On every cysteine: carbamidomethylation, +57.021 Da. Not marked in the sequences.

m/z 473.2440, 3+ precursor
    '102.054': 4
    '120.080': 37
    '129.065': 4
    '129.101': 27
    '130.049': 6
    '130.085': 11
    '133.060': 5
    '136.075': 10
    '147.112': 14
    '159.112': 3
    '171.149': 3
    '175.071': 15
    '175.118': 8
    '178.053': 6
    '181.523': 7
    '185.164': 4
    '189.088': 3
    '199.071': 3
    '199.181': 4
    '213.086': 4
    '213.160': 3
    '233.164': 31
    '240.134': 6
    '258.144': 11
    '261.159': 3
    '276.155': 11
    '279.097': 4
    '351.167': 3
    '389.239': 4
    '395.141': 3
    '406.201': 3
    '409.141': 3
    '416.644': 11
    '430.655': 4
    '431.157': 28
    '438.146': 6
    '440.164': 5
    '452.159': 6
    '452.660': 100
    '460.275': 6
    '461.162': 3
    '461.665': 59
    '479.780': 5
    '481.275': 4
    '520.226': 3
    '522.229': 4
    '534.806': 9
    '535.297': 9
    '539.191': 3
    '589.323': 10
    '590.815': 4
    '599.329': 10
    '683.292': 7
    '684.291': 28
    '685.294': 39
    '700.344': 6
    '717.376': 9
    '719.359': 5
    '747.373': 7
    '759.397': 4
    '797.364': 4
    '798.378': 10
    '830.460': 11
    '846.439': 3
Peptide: DSEQKLQEAIEK - almost certain
Mods: none
Formula: C59H100N16O24
Calculated monoisotopic mass: 1416.7096 Da
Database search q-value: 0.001
Protein: Uncharacterized protein (KIW84_074098, A0A9D4VSV0)
Position in protein: 799-810
Residues the ladder does not order: D1-Q4
Fragment assignments: {"129.101": "y1-H2O", "175.071": "a2", "147.112": "y1", "258.144": "y2-H2O", "276.155": "y2", "130.085": "y1-NH3", "830.460": "y7", "599.329": "y10-H2O^2", "589.323": "y5", "534.806": "y9-H2O^2", "535.297": "y9-NH3^2", "717.376": "y6", "460.275": "y4", "700.344": "y6-NH3", "479.780": "y8^2", "102.054": "imm. E", "389.239": "y3", "406.201": "b7-H2O^2"}

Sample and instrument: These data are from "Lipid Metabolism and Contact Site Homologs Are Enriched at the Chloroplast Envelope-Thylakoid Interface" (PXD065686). Sample origin: Lathyrus oleraceus. Sample conditions: material: chloroplast membrane fraction; extract: sucrose gradient membrane fraction, in-gel tryptic digest. Enzyme used for proteolysis: trypsin. The data come from Orbitrap Eclipse.